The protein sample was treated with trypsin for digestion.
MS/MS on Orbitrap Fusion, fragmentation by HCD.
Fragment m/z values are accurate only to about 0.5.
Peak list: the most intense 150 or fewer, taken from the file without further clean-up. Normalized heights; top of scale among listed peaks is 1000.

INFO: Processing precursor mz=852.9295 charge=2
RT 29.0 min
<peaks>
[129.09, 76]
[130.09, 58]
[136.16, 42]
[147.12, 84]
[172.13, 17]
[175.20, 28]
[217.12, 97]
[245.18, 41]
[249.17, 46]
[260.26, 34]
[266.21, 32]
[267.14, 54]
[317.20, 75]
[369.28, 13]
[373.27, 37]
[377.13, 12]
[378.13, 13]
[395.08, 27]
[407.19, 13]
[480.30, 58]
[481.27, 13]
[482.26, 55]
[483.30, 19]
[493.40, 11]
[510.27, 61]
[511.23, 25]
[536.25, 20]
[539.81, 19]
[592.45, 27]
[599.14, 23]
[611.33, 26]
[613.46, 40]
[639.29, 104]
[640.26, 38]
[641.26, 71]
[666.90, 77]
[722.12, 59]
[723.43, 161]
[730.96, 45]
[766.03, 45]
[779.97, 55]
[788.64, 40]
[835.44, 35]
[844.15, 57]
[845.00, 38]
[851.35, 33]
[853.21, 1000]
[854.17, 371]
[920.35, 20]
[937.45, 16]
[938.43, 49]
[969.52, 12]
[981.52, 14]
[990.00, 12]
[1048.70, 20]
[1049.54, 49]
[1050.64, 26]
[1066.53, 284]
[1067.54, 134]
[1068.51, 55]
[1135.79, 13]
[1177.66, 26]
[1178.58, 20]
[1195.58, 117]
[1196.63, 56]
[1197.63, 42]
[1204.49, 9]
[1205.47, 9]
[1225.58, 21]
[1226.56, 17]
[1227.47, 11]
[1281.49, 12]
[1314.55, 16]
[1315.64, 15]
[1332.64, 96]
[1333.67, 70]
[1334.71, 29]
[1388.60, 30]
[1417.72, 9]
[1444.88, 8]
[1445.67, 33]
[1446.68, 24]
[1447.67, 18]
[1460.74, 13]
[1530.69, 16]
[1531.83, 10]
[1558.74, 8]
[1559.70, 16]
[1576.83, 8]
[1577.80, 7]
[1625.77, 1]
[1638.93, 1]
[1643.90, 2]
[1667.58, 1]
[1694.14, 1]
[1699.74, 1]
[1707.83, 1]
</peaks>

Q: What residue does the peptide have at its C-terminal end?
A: K, lysine.

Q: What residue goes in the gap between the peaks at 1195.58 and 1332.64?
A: The match is histidine (H): gap 137.06, residue mass 137.06.

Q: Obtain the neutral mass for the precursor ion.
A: M = (m/z − 1.00728) × 2 = 1703.844 Da.

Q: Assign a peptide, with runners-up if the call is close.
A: MLQHEPDRAFYGLK (confidence 0.99)

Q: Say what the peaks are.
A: 129.09 y_1-H2O, 136.16 Imm-Y, 147.12 y_1, 217.12 a_2, 245.18 b_2, 260.26 y_2, 317.20 y_3, 373.27 b_3, 480.30 y_4, 481.27 y_4 isotope, 482.26 a_4, 510.27 b_4, 511.23 b_4 isotope, 539.81 b_9^2, 611.33 a_5, 613.46 b_10^2, 639.29 b_5, 640.26 b_5 isotope, 666.90 y_11^2, 723.43 b_12^2, 730.96 y_12^2, 779.97 b_13^2, 844.15 precursor-H2O^2, 969.52 y_8, 1049.54 y_9-NH3, 1050.64 y_9-NH3 isotope, 1066.53 y_9, 1067.54 y_9 isotope, 1177.66 y_10-H2O, 1195.58 y_10, 1196.63 y_10 isotope, 1225.58 b_10, 1226.56 b_10 isotope, 1314.55 y_11-H2O, 1332.64 y_11, 1333.67 y_11 isotope, 1388.60 b_11, 1417.72 a_12, 1445.67 b_12, 1446.68 b_12 isotope, 1460.74 y_12, 1530.69 a_13, 1558.74 b_13